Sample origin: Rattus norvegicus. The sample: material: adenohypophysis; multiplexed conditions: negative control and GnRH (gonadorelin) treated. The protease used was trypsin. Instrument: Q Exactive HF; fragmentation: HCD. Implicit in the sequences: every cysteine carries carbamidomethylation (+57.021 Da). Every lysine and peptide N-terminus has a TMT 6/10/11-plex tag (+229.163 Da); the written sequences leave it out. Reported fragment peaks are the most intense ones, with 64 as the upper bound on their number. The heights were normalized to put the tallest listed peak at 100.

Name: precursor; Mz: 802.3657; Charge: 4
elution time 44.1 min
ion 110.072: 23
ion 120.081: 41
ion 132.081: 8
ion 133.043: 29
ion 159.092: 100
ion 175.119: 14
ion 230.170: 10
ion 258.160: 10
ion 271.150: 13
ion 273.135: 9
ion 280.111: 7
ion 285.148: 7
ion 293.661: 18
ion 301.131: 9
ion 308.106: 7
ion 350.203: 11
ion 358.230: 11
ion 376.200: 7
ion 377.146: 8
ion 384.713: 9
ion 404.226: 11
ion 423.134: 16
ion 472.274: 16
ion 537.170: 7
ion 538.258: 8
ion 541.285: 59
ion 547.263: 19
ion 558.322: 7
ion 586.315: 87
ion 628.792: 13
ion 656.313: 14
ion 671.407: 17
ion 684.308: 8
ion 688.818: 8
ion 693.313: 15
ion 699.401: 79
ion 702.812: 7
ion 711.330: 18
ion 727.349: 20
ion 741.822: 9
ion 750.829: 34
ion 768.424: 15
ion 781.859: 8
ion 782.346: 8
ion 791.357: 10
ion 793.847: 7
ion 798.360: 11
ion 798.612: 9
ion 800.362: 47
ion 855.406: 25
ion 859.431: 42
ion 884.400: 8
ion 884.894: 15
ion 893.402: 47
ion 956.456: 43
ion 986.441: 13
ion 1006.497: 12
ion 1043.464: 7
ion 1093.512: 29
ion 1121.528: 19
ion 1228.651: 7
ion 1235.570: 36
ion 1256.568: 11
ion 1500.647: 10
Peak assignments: 175.119 -> y1, 404.226 -> y4, 541.285 -> y5, 656.313 -> y6, 727.349 -> y7, 855.406 -> y8, 956.456 -> y9, 1093.512 -> y10, 547.263 -> y10++, 1256.568 -> y11, 628.792 -> y11++, 693.313 -> y12++, 1500.647 -> y13, 750.829 -> y13++, 800.362 -> y14++, 893.402 -> y15++, 986.441 -> y16++, 1043.464 -> y17++, 358.230 -> b1, 472.274 -> b2, 586.315 -> b3, 699.401 -> b4, 859.431 -> b5, 1006.497 -> b6, 1121.528 -> b7, 1235.570 -> b8, 538.258 -> y10-H2O++, 684.308 -> y12-H2O++, 741.822 -> y13-H2O++, 791.357 -> y14-H2O++, 884.400 -> y15-H2O++, 884.894 -> y15-NH3++, 558.322 -> a3, 671.407 -> a4, 273.135 -> int. NW-CO, 280.111 -> int. CF-CO, 301.131 -> int. NW, 308.106 -> int. CF, 377.146 -> int. FDN, 423.134 -> int. CFD, 110.072 -> immonium H, 120.081 -> immonium F, 133.043 -> immonium C(cam), 159.092 -> immonium W, 230.170 -> intact tag
Putative IDs:
* QNNICFDNWWVDEYHTQADHSAAR - 99%
Modified residues: only the fixed ones | Chemical formula: C137[13C]4H197N40[15N]O44S | Mass error: +2.3 ppm | Share of listed intensity explained: 85% | Bond coverage: 21 of 23 | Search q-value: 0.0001 | Order not shown by the fragments: S21-A23